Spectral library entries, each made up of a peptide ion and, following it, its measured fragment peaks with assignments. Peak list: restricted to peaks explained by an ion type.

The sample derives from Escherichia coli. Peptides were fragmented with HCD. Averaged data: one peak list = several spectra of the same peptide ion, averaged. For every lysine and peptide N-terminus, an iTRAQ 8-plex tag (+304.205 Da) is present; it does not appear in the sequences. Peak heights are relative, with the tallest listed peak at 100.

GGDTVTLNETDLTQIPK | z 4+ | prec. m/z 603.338
101.072 15 imm(Q)
102.056 7 imm(E)
183.115 4 int(TV-H2O)
187.145 9 int(TL-CO)
197.130 6 int(TL-H2O)
201.125 8 int(TV)
212.105 4 int(TQ-H2O)
215.141 7 int(TL)
216.099 4 int(NE-CO)
217.083 5 int(DT)
226.084 5 int(NE-H2O)
228.136 4 int(LN)
229.120 4 int(DL)
230.115 8 int(TQ)
244.095 14 int(NE)
274.690 46 y2 2+
305.212 11 intact tag
329.184 4 int(TLN)
362.234 6 b1
419.257 4 b2
451.319 42 y1
460.171 6 int(NETD)
534.284 25 b3
548.373 100 y2
617.322 13 b4-H2O
635.333 31 b4
661.456 4 y3
706.405 5 a5
716.390 4 b5-H2O
734.402 24 b5
817.438 20 b6-H2O
835.450 16 b6
930.525 5 b7-H2O
948.534 10 b7
1062.578 5 b8
How sure: confident